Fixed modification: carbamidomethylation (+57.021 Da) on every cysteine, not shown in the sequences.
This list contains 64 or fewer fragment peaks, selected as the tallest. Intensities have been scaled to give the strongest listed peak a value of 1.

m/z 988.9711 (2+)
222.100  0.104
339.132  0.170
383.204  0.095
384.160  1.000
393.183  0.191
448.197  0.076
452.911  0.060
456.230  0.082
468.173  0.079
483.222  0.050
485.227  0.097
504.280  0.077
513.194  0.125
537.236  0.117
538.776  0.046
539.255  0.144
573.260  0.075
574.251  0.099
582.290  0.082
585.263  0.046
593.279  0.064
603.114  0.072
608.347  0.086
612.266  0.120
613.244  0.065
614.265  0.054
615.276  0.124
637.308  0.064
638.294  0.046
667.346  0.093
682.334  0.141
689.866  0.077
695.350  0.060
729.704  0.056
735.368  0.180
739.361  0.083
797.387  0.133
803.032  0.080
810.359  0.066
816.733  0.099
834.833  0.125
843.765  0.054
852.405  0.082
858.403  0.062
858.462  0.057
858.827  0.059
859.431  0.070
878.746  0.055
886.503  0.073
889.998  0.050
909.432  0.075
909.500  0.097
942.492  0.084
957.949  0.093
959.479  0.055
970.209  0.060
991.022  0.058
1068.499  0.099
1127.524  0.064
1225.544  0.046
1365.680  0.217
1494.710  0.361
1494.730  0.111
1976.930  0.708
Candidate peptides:
* GYYVEPTVFADVKDDMK (secure, 99%)
Modified residues: none
Theoretical neutral mass: 1975.9237 Da
Explained intensity: 45%
Organism: Chlamydomonas reinhardtii
Order not shown by the fragments: G1-Y3, P6-T7, F9-A10, V12-D14, D15-K17
Matched peaks:
m/z 393.18: y3
m/z 735.37: y6
m/z 1068.50: y9
m/z 1365.68: y12
m/z 1494.71: y13
m/z 797.39: y14++
m/z 384.16: b3
m/z 483.22: b4
m/z 612.27: b5
m/z 810.36: b7
m/z 909.43: b8
m/z 1127.52: b10
m/z 739.36: y13-NH3++
m/z 1976.93: parent

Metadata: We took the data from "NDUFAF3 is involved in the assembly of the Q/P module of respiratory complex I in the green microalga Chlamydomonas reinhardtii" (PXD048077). Sample origin: Chlamydomonas reinhardtii. The study asks how mitochondrial complex I, including the ferredoxin bridge and carbonic anhydrase domain, is assembled in Chlamydomonas reinhardtii, focusing on the assembly factor NDUFAF3. Mitochondria from a strain with C-terminally 3xFLAG-tagged NDUFAF3 were used for anti-FLAG immunoprecipitations, compared with wild-type mitochondria. Protein G immunoprecipitations with or without TYKY antibodies were also run, and interacting proteins were identified by mass spectrometry. Recorded for this sample: material: purified mitochondria; extract: immunoprecipitation eluate. The protease here was trypsin. MS/MS acquired on Q Exactive.